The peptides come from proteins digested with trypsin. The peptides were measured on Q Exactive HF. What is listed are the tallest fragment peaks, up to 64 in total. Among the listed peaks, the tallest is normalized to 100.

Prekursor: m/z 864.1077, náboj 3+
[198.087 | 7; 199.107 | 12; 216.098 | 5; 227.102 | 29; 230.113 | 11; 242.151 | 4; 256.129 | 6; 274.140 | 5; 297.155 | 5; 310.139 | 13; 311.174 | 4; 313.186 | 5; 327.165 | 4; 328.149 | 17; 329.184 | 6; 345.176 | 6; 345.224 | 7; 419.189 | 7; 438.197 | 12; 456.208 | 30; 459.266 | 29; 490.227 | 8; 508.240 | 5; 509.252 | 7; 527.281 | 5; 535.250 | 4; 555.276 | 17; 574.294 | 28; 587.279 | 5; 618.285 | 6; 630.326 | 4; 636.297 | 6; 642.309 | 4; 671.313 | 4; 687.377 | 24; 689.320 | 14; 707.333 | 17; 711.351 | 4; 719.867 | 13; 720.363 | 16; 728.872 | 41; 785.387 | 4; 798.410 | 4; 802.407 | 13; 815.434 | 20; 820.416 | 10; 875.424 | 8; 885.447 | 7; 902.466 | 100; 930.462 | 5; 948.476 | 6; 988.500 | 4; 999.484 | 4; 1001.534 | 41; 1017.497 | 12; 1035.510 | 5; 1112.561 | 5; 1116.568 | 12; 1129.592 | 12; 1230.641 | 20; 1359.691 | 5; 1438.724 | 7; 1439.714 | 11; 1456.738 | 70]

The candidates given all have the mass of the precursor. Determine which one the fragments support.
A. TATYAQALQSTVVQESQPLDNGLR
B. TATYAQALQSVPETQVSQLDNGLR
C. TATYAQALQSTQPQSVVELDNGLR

Choice B, TATYAQALQSVPETQVSQLDNGLR. Matched b and y ions: 11 for A, 19 for B and 11 for C.

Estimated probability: 98%
Assigned peaks: 345.224: y(3), 459.266: y(4), 574.294: y(5), 687.377: y(6), 815.434: y(7), 902.466: y(8), 1001.534: y(9), 1129.592: y(10), 1230.641: y(11), 1359.691: y(12), 1456.738: y(13), 728.872: y(13)++, 274.140: b(3), 508.240: b(5), 636.297: b(6), 707.333: b(7), 820.416: b(8), 948.476: b(9), 1035.510: b(10), 798.410: y(7)-NH3, 885.447: y(8)-NH3, 1112.561: y(10)-NH3, 1438.724: y(13)-H2O, 1439.714: y(13)-NH3, 719.867: y(13)-H2O++, 720.363: y(13)-NH3++, 256.129: b(3)-H2O, 419.189: b(4)-H2O, 490.227: b(5)-H2O, 618.285: b(6)-H2O, 689.320: b(7)-H2O, 802.407: b(8)-H2O, 930.462: b(9)-H2O, 1017.497: b(10)-H2O, 1116.568: b(11)-H2O, 198.087: QS-H2O internal, 199.107: PE-CO internal, 216.098: QS internal, 227.102: PE internal, 230.113: TQ internal, 242.151: LQ internal, 310.139: PET-H2O internal, 313.186: QAL internal, 328.149: PET internal, 456.208: PETQ internal, 555.276: PETQV internal, 642.309: PETQVS internal